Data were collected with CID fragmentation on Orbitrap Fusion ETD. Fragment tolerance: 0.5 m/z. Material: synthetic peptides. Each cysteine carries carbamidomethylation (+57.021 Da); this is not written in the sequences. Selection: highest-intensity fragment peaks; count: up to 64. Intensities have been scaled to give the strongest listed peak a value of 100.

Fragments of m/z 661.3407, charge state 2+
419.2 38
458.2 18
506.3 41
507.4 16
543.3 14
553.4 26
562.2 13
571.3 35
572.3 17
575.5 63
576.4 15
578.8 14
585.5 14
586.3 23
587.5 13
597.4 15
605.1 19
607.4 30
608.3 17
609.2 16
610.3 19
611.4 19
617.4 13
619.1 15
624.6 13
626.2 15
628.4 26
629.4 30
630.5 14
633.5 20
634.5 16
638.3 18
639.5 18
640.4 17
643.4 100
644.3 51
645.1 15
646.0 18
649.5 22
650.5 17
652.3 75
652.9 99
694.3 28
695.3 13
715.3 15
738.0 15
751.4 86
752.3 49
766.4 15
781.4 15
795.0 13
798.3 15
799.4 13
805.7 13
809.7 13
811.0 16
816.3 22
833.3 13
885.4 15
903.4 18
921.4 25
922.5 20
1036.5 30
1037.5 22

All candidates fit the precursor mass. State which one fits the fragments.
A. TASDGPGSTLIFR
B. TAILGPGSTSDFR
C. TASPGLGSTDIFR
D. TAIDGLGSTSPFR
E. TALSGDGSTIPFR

D (TAIDGLGSTSPFR).

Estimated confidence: very strong, 99%
Fragment annotation: 419.2 = y3; 506.3 = y4; 607.4 = y5; 694.3 = y6; 751.4 = y7; 921.4 = y9; 1036.5 = y10; 575.5 = y11^2+; 458.2 = b5; 571.3 = b6; 628.4 = b7; 715.3 = b8; 816.3 = b9; 903.4 = b10; 610.3 = b7-18; 885.4 = b10-18; 652.3 = p-18^2+; 507.4 = y4 isotope; 572.3 = b6 isotope; 695.3 = y6 isotope; 752.3 = y7 isotope; 1037.5 = y10 isotope